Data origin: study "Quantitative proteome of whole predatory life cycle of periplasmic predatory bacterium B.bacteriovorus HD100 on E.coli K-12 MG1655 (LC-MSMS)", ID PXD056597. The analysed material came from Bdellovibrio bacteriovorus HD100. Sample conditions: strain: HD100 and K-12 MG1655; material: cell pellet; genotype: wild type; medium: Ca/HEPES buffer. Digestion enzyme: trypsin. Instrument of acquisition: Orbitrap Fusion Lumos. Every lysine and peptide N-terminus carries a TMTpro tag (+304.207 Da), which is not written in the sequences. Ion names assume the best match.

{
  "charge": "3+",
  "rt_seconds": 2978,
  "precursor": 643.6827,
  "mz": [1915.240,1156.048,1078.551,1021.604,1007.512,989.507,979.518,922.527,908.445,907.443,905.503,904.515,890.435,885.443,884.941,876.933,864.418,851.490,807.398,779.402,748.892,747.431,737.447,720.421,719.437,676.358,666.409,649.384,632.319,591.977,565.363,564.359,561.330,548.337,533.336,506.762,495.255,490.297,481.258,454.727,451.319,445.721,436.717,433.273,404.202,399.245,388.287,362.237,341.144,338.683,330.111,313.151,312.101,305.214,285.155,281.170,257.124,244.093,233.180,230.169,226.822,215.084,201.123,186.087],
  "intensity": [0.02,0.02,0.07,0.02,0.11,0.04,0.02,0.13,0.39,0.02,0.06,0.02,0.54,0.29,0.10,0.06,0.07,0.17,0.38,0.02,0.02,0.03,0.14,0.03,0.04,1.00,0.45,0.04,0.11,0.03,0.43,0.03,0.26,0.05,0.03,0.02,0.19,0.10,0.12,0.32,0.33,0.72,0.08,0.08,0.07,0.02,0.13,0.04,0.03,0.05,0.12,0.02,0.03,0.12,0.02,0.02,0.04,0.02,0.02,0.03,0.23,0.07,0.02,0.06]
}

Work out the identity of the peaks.
y1 +K	451.319
y2 +N	565.363
y3 +T	666.409
y4 +A	737.447
y5 +N	851.490
y6 +A	922.527
y7 +V	1021.604
y12++	748.892
b1 +G	362.237
b2 +A	433.273
b3 +G	490.297
b4 +A	561.330
b5 +D	676.358
b6 +M	807.398
b7 +T	908.445
b8 +V	1007.512
b9 +A	1078.551
y2-NH3	548.337
y3-NH3	649.384
y4-H2O	719.437
y4-NH3	720.421
y6-H2O	904.515
y6-NH3	905.503
b7-H2O	890.435
b8-H2O	989.507
a4	533.336
a6	779.402
a8	979.518
internal AN	186.087
internal TV	201.123
internal GAD	244.093
internal ANA	257.124
internal VAN	285.155
intact tag	305.214

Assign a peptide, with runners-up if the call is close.
GAGADMTVANATNK
Confidence: high
Could also be: none

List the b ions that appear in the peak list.
b1, b2, b3, b4, b5, b6, b7, b8 and b9.

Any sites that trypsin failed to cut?
Zero missed sites.

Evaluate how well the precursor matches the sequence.
By calculation the m/z is 643.6834, which means an error of -1.0 ppm.